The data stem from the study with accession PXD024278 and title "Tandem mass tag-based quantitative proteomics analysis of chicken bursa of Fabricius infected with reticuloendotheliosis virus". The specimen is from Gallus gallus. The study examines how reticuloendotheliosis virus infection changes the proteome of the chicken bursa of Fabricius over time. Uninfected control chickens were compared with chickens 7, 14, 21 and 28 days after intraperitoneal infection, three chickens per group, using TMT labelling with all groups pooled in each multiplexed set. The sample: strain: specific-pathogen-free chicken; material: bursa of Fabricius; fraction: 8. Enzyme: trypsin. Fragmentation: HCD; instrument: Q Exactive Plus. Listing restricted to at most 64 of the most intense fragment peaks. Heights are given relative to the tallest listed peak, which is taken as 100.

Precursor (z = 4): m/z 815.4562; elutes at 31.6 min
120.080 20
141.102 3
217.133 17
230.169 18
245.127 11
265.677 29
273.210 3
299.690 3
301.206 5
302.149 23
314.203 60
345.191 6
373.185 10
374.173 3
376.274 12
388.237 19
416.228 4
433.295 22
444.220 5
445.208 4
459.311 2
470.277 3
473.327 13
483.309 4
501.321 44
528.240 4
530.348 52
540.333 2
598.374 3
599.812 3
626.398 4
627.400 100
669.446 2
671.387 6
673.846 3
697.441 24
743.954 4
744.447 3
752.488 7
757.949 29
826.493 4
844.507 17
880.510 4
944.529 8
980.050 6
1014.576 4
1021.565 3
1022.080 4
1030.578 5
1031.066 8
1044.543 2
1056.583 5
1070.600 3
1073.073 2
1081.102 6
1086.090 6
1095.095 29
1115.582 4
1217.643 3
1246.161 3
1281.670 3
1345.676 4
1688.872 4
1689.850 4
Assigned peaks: imm F = 120.080, int(FP-28) = 217.133, intact tag = 230.169, int(FP) = 245.127, y(3)^2+ = 265.677, a(1) = 273.210, b(1) = 301.206, int(PFG) = 302.149, y(4)^2+ = 314.203, int(PFGA) = 373.185, y(1) = 376.274, b(2) = 388.237, y(2) = 433.295, int(PFGAA) = 444.220, int(PFEA) = 445.208, int(TK[TMT6plex]) = 459.311, a(3) = 473.327, b(3)-18 = 483.309, b(3) = 501.321, y(3) = 530.348, b(4) = 598.374, y(4) = 627.400, a(5) = 669.446, int(PDTK[TMT6plex]) = 671.387, b(5) = 697.441, b(10)^2+ = 757.949, y(7) = 826.493, b(6) = 844.507, b(13)^2+ = 944.529, b(14)^2+ = 980.050, b(15)-18^2+ = 1021.565, b(15)^2+ = 1030.578, b(8) = 1056.583, b(16)-18^2+ = 1086.090, b(16)^2+ = 1095.095, y(20)^2+ = 1281.670
Assignment: [TMT6plex]-ASIPVFPDTK[TMT6plex]PFEATEPFGAAPPGK[TMT6plex], 99%
Modified residues: a TMT 6/10/11-plex tag on the N-terminus, a TMT 6/10/11-plex tag on K10 and a TMT 6/10/11-plex tag on K25
Formula: C145[13C]12H239N30[15N]3O41
Cleavages seen: 17 of 24
Stretches of unproven order: P7-D8, T9-K10, P11-E13, P17-F18, G19-A21